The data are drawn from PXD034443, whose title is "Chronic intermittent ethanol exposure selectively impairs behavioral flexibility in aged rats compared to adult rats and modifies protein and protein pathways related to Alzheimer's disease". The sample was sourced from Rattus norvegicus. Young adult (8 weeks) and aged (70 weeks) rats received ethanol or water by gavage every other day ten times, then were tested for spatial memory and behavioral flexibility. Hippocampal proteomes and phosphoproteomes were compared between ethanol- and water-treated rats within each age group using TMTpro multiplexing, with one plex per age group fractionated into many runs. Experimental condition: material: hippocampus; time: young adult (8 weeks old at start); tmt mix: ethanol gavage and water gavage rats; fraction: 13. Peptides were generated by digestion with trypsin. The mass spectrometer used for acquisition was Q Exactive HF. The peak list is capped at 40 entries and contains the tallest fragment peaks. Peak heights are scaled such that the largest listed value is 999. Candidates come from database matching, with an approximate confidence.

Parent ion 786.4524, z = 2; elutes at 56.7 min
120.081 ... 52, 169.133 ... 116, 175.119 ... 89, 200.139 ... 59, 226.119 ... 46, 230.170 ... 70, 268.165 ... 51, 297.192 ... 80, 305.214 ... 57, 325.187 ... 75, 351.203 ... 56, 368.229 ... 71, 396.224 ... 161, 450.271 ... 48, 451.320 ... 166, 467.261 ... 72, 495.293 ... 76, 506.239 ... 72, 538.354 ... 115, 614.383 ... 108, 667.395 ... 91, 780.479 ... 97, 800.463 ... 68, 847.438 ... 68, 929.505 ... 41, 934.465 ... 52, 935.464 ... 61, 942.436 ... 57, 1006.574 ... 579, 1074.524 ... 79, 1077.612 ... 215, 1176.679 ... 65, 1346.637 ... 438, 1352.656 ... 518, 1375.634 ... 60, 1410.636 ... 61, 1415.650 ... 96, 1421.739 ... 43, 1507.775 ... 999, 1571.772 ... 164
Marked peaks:
mz,ion
451.320,y1 +K(+304.21)
538.354,y2 +S
667.395,y3 +E
780.479,y4 +L
1006.574,y6 +PE
1077.612,y7 +A
1176.679,y8 +V
226.119,b3 +AGP
325.187,b4 +V
396.224,b5 +A
495.293,b6 +V
297.192,a4
368.229,a5
268.165,PVA internal
305.214,intact tag
Suggested sequence: AGPVAVAPELESK(+304.21)
P(correct): 0.99
Runners-up: n/a
Formula: C64[13C]7H119N15[15N]2O22
Explained intensity: 35%
Bonds covered: 9 of 12